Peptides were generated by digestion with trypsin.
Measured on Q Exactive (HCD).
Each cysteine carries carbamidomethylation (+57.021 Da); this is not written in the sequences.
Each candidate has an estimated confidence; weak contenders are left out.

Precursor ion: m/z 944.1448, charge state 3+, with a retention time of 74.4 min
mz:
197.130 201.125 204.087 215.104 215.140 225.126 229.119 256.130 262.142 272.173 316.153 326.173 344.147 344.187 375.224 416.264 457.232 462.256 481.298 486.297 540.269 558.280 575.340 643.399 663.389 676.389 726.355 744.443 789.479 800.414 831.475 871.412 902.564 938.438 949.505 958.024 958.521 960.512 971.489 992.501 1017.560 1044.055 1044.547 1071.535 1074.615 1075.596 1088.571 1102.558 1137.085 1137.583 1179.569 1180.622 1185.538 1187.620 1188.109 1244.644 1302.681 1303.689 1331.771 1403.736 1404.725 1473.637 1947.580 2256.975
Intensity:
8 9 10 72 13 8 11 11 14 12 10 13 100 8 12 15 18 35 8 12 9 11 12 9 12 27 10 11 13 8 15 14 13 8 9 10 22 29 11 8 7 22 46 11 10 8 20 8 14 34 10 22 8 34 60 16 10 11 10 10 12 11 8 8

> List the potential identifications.
DVEITWGDGRGQITNNGDLLTLSLDK [near certain]

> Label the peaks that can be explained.
197.130: internal IT-18 | 201.125: internal LS | 215.104: b2 | 215.140: internal IT | 229.119: internal VE | 262.142: y2 | 316.153: a3 | 344.147: b3 | 375.224: y3 | 457.232: b4 | 462.256: y4 | 540.269: b5-18 | 558.280: b5 | 575.340: y5 | 676.389: y6 | 726.355: b6-18 | 789.479: y7 | 902.564: y8 | 949.505: y18-17^2 | 958.024: y18^2 | 1044.055: y20^2 | 1074.615: y10 | 1137.085: y21^2 | 1137.583: y21^2 M+1 | 1187.620: y22^2 | 1302.681: y12 | 1303.689: y12 M+1 | 1403.736: y13

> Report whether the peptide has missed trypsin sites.
Missed sites: 1, after R10.

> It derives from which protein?
Probable xyloglucan endotransglucosylase/hydrolase protein 23 (XTH23, Q38910, Arabidopsis thaliana), residues 29 to 54; it is shared, with other genes numbering 2.

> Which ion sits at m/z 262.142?
The signal at m/z 262.142 is annotated y2: the last 2 residues (DK), charge 1+.

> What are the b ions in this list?
b2, b3, b4 and b5.